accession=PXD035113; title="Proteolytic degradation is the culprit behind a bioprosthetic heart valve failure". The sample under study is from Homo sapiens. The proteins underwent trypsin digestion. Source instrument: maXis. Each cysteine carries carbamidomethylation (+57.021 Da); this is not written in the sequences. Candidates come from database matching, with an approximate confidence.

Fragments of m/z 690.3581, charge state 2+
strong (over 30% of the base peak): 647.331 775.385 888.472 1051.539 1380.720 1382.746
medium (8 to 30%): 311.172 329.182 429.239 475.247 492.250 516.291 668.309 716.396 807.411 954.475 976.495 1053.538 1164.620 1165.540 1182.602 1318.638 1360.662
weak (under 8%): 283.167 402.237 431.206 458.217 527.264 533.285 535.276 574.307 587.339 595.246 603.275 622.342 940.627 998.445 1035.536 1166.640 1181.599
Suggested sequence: NTLYLQMNNLR
Confidence: 99%
Other possibilities: none
Mods: none
Monoisotopic mass: 1378.7027 Da
Mass error: -0.8 ppm
Intensity explained: 42%
Neutral mass: 1378.702 Da
Order taken from the database: N1-T2, N8-R11
Fragment ions: y8 1051.539; y6 775.385; y7 888.472; y5 647.331; b4 492.250; y4 516.291; b3 329.182; y9 1164.620; b3-H2O 311.172; y9-NH3++ 574.307